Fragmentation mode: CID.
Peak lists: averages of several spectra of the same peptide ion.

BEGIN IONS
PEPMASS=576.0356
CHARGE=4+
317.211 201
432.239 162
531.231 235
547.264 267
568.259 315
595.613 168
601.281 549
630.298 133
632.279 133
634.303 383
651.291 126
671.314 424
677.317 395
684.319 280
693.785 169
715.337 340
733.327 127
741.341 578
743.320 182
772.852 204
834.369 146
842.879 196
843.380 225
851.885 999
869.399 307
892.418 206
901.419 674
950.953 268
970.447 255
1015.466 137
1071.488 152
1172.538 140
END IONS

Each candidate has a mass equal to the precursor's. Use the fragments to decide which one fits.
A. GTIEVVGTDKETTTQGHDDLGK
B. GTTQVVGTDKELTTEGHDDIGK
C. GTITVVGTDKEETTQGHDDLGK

Option A. How many b and y ions match? 20 for A, 5 for B and 10 for C.

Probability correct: 99%
Peaks accounted for: 317.21 y3 | 432.24 y4 | 547.26 y5 | 684.32 y6 | 741.34 y7 | 869.40 y8 | 970.45 y9 | 1071.49 y10 | 1172.54 y11 | 651.29 y12++ | 715.34 y13++ | 772.85 y14++ | 851.89 y16++ | 568.26 y16+++ | 901.42 y17++ | 601.28 y17+++ | 950.95 y18++ | 634.30 y18+++ | 1015.47 y19++ | 677.32 y19+++ | 842.88 y16-H2O++ | 843.38 y16-NH3++ | 892.42 y17-H2O++